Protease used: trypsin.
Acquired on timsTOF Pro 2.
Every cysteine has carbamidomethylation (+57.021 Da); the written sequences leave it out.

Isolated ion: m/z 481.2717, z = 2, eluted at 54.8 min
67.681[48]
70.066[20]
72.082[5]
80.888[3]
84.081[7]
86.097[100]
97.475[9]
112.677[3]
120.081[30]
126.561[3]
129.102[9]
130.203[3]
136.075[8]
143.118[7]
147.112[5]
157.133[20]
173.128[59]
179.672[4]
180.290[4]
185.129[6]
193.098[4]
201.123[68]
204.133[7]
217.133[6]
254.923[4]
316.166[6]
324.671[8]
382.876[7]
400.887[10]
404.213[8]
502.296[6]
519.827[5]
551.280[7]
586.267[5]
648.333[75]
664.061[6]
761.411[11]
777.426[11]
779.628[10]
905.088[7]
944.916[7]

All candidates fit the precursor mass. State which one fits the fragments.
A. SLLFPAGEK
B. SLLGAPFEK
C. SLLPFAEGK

The answer is C, SLLPFAEGK.

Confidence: 0.99
Matched peaks: [(147.11, "y1"), (204.13, "y2"), (404.21, "y4"), (551.28, "y5"), (648.33, "y6"), (324.67, "y6++"), (761.41, "y7"), (201.12, "b2"), (129.10, "y1-H2O"), (173.13, "a2"), (316.17, "int(PFA)"), (70.07, "immonium P"), (84.08, "immonium K-NH3"), (86.10, "immonium L/I"), (120.08, "immonium F")]